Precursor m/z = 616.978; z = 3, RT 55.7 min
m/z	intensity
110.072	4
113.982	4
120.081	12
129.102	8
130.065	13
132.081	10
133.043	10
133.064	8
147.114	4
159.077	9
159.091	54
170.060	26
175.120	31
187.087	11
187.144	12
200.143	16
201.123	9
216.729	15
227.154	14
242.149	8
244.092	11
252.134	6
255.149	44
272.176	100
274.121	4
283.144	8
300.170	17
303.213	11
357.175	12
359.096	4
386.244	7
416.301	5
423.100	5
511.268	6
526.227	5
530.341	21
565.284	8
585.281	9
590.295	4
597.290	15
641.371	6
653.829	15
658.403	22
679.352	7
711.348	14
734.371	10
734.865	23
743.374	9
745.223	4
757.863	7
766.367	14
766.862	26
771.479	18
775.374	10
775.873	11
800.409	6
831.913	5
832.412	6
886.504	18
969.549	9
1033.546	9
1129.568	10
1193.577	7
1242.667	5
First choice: WIQDLC[Carbamidomethyl]M[Oxidation]DLQNLKR, 0.99
Modifications: carbamidomethylation on C6 and oxidation on M7
Monoisotopic mass: 1847.9022 Da
Intensity explained: 64%
Bond coverage: 13 of 13
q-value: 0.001
Observed mass: 1847.912 Da
Stretches of unproven order: none
Interpreted peaks:
y1 175.120
y2 303.213
y3 416.301
y4 530.341
y5 658.403
y6 771.479
y6^2 386.244
y7 886.504
y8 1033.546
y9 1193.577
y9^2 597.290
y10^2 653.829
y11^2 711.348
y12^2 775.374
y13^2 831.913
b2 300.170
y3-NH3^2 200.143
y5-NH3 641.371
y8-CH4SO 969.549
y9-CH4SO 1129.568
y10-CH4SO 1242.667
y12-CH4SO^2 743.374
y12-H2O^2 766.367
y12-NH3^2 766.862
b4-NH3 526.227
a2 272.176
internal-IQ 242.149
internal-QD 244.092
internal-LC[Carbamidomethyl] 274.121
internal-IQD 357.175
internal-C[Carbamidomethyl]M[Oxidation]D 423.100
immonium C(cam) 133.043
immonium W 159.091
y12^2 isotope 775.873
y13^2 isotope 832.412

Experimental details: The sample under study is from Homo sapiens. Protein cleavage by trypsin. Precursors were fragmented using HCD; instrument: Q Exactive.